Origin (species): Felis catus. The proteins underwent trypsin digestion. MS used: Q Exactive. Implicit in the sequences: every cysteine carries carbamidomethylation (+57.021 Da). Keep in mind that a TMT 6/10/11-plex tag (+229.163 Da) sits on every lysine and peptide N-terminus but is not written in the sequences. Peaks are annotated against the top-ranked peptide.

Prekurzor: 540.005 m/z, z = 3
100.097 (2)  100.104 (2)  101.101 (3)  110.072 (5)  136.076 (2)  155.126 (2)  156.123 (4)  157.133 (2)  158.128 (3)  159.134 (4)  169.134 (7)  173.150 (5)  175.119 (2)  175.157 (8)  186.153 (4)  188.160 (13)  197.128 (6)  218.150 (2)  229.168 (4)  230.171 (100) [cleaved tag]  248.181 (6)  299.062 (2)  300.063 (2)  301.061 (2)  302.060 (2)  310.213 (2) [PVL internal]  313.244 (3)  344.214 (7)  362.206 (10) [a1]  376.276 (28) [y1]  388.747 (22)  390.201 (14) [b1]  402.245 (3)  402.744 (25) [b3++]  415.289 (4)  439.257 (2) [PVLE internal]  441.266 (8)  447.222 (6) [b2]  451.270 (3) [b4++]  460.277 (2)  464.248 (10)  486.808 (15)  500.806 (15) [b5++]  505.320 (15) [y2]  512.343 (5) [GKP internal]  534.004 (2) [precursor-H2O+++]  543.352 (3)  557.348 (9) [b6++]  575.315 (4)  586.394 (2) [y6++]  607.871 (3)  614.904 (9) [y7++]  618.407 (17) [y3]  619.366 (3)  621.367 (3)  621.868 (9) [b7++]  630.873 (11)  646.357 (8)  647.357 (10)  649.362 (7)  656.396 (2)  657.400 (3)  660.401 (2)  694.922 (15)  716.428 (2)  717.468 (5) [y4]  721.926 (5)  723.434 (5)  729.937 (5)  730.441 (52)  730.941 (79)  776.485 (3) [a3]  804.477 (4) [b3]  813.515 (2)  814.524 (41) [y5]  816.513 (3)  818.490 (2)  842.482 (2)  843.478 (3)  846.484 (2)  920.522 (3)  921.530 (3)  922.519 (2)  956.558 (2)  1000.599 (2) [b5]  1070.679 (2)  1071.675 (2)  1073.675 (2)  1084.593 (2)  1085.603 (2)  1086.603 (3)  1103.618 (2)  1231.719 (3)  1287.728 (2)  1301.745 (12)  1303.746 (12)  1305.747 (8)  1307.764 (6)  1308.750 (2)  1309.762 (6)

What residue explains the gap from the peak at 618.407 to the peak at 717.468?
A residue mass of 99.068, that of valine (V), matches the observed gap of 99.061.

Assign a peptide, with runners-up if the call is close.
1. CGKPVLEK, 99%

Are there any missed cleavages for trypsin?
Count: 0.

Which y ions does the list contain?
y1, y2, y3, y4, y5, y6 and y7.